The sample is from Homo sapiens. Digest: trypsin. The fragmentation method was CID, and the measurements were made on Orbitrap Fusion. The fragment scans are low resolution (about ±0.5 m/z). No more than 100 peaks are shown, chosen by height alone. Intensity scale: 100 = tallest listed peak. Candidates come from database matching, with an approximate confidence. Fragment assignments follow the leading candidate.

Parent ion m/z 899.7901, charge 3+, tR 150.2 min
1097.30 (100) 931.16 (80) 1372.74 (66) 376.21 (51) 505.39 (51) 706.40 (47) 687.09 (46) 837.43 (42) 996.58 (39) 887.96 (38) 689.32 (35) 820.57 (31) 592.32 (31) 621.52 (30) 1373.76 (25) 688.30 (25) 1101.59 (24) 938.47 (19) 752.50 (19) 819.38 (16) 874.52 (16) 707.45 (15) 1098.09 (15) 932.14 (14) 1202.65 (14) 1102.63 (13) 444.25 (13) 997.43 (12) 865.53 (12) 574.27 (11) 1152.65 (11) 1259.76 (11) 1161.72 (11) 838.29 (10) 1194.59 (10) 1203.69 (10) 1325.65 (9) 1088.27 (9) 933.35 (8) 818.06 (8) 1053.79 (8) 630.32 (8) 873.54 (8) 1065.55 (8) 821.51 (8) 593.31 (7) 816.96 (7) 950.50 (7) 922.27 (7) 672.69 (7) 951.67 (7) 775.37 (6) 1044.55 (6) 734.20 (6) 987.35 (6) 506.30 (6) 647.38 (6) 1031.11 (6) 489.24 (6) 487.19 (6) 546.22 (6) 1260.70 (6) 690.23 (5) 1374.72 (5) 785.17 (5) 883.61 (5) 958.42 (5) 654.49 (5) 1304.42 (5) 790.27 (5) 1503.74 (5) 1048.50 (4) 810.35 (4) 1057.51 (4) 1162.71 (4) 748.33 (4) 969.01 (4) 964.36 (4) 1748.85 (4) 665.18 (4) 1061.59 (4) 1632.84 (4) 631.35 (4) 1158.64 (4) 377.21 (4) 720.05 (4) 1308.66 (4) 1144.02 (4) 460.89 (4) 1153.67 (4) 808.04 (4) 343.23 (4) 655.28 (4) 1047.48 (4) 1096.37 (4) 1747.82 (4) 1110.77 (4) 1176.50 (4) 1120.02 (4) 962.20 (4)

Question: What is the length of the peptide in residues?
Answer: The peptide is 19 residues long.

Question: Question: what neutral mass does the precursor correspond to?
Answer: With 1.00728 as the proton mass, (m/z − 1.00728) × 3 = 2696.348 Da.

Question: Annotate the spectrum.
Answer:
376.21  y1 +K(tmt)
505.39  y2 +E
592.32  y3 +S
706.40  y4 +N
837.43  y5 +M
950.50  y6 +I
1065.55  y7 +D
1194.59  y8 +E
1325.65  y9 +M
720.05  y10(2+) +I
748.33  y11(2+) +G
962.20  y14(2+) +YYT
343.23  b1 +(tmt)-I
444.25  b2 +T
775.37  b5 +PFS
938.47  b6 +Y
1101.59  b7 +Y
1202.65  b8 +T
1259.76  b9 +G
630.32  b9(2+)
1372.74  b10 +I
687.09  b10(2+)
1503.74  b11 +M
752.50  b11(2+)
1632.84  b12 +E
816.96  b12(2+)
1747.82  b13 +D
874.52  b13(2+)
931.16  b14(2+) +I
996.58  b15(2+) +M
1053.79  b16(2+) +N
1097.30  b17(2+) +S
1161.72  b18(2+) +E
574.27  y3-H2O
689.32  y4-NH3
819.38  y5-H2O
1047.48  y7-H2O
1048.50  y7-NH3
1176.50  y8-H2O
621.52  b9-H2O(2+)
865.53  b13-H2O(2+)
1044.55  b16-H2O(2+)
1088.27  b17-H2O(2+)
1152.65  b18-H2O(2+)
377.21  y1 iso1
506.30  y2 iso1
593.31  y3 iso1
690.23  y4-NH3 iso1
707.45  y4 iso1
838.29  y5 iso1
1102.63  b7 iso1
1203.69  b8 iso1
1260.70  b9 iso1
1373.76  b10 iso1
1748.85  b13 iso1

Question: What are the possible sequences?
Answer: (tmt)-ITPFSYYTGIMEDIMNSEK(tmt)
ID confidence: 0.99

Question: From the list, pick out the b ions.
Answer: b1, b2, b5, b6, b7, b8, b9, b10, b11, b12, b13, b14, b15, b16, b17 and b18.